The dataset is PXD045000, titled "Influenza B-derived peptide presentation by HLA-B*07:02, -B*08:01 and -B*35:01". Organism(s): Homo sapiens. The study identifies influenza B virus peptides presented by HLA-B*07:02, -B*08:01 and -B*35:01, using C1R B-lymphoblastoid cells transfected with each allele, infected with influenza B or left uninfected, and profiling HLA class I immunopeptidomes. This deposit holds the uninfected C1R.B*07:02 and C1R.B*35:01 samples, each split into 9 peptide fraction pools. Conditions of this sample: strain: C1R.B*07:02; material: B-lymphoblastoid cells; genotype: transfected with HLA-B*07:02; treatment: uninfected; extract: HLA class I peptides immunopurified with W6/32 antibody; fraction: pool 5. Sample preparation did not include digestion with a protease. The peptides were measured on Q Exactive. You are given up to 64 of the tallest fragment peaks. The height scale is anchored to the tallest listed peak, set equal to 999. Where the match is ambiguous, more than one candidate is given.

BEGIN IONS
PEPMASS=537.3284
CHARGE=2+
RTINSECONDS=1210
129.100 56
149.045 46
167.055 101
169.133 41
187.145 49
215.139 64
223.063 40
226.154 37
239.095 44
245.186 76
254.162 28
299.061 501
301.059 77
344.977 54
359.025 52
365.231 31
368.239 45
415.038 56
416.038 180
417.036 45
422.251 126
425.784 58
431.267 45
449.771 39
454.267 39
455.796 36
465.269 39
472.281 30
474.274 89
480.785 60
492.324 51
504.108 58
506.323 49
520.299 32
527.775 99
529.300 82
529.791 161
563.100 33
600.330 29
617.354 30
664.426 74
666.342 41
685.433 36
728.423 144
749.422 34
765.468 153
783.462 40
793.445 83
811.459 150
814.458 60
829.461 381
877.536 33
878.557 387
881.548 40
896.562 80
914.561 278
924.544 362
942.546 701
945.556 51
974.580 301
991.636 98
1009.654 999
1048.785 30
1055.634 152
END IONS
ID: KPRAM(ox)KTIL (confident, 99%)
Calculated monoisotopic mass: 1072.6427 Da | Cleavages seen: 6 of 8 | Organism: Homo sapiens | Measured neutral mass: 1072.642 Da | Order not shown by the fragments: R3-M5
Fragment annotation: 226.154: b2+ | 245.186: y2+ | 365.231: b3-NH3+ | 600.330: b5+ | 664.426: b6-CH4SO+ | 728.423: b6+ | 765.468: b7-CH4SO+ | 811.459: b7-H2O+ | 829.461: b7+ | 878.557: b8-CH4SO+ | 914.561: a8+ | 924.544: b8-H2O+ | 942.546: b8+ | 945.556: y8+